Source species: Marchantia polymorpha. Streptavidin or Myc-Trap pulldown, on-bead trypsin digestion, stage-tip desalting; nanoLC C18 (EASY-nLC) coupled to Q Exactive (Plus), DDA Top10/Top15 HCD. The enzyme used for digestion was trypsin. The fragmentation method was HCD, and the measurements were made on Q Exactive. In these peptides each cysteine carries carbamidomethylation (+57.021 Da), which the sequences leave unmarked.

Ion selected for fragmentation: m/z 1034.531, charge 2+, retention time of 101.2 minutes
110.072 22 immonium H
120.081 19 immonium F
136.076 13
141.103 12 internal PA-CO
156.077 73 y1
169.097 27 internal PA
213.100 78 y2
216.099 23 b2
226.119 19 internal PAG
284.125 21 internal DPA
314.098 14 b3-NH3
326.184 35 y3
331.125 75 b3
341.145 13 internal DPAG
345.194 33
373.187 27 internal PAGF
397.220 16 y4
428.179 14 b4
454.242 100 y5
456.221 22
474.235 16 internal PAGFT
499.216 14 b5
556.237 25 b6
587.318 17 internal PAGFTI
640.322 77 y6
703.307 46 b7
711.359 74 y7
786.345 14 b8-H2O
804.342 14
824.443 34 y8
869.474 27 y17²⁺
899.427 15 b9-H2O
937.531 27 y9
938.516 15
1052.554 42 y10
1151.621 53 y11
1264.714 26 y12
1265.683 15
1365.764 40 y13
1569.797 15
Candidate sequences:
1. TNDPAGFTIVDLLAWGALGH	99%
Modified residues: none
Molecular formula: C95H142N24O28
Monoisotopic mass: 2067.0425 Da
Share of listed intensity explained: 90%
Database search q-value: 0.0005
Observed mass: 2067.047 Da